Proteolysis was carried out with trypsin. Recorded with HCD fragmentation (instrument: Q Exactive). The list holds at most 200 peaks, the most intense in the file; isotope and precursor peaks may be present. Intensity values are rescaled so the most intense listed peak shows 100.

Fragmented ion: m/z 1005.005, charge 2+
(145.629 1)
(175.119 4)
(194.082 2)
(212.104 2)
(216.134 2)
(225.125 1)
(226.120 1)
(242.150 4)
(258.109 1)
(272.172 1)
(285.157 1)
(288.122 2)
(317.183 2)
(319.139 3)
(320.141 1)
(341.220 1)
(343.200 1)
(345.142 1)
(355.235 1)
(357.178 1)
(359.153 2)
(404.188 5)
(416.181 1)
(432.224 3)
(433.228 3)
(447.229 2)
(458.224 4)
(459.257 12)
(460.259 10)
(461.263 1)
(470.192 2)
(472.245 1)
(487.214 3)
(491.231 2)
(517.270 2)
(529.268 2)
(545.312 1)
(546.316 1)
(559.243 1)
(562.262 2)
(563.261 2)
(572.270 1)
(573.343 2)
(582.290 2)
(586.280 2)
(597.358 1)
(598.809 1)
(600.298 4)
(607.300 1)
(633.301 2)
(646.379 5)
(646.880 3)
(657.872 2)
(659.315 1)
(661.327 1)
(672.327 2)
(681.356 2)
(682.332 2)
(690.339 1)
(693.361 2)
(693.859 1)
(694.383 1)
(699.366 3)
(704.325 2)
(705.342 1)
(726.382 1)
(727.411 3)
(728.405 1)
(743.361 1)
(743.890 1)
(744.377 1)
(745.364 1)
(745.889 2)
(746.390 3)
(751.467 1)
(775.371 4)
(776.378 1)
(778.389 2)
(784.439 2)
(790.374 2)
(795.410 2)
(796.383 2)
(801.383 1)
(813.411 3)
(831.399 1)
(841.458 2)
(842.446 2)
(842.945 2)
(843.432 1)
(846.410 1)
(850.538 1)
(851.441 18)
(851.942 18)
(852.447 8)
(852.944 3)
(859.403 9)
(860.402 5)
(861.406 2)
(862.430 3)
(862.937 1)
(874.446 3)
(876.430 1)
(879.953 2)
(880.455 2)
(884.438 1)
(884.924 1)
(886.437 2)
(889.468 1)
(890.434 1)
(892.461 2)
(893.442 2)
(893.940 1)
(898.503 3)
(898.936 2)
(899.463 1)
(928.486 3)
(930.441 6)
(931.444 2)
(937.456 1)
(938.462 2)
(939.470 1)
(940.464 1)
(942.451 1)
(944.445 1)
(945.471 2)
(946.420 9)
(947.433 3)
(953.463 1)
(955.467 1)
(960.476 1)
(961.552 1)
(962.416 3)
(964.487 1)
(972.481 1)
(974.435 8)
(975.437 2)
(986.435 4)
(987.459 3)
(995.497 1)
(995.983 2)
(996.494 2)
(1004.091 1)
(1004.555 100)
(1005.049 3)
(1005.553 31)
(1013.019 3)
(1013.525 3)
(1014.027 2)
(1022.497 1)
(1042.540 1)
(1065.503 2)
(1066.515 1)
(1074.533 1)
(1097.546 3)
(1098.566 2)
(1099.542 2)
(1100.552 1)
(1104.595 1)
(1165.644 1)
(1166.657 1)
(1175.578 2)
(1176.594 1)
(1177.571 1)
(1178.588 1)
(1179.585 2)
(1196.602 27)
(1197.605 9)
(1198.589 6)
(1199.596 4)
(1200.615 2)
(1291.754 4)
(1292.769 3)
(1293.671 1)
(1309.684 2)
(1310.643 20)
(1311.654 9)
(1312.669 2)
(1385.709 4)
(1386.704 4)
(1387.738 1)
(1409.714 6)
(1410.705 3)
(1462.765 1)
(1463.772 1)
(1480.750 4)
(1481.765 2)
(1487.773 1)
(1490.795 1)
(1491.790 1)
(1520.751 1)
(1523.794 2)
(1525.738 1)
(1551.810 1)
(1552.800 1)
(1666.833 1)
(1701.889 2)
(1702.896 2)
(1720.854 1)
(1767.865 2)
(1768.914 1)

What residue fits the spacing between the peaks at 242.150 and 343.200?
Observed 101.050, residue mass 101.048, matched to threonine (T).

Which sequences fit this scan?
IQTDAAVNPGNSGGPLINDR
Estimated confidence: 99%

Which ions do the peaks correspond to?
175.119: y1
404.188: y3
517.270: y4
727.411: y6
784.439: y7
841.458: y8
928.486: y9
1099.542: y11
1196.602: y12
598.809: y12 2+
1310.643: y13
1409.714: y14
1480.750: y15
1767.865: y18
884.438: y18 2+
242.150: b2
343.200: b3
458.224: b4
529.268: b5
600.298: b6
699.366: b7
813.411: b8
1178.588: y12-H2O
1179.585: y12-NH3
225.125: b2-NH3
582.290: b6-H2O
681.356: b7-H2O
796.383: b8-NH3
892.461: b9-H2O
893.442: b9-NH3
212.104: internal-GGP
258.109: internal-DAA
285.157: internal-AVN
341.220: internal-LIN
345.142: internal-QTD
357.178: internal-DAAV
359.153: internal-TDAA
416.181: internal-QTDA
1100.552: y11 isotope
1197.605: y12 isotope
1311.654: y13 isotope
1312.669: y13 2nd isotope
1481.765: y15 isotope

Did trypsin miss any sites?
None were missed.

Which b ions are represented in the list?
b2, b3, b4, b5, b6, b7 and b8.

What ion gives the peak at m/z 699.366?
m/z 699.366 is labelled b7, which refers to the first 7 residues (IQTDAAV), charge 1+.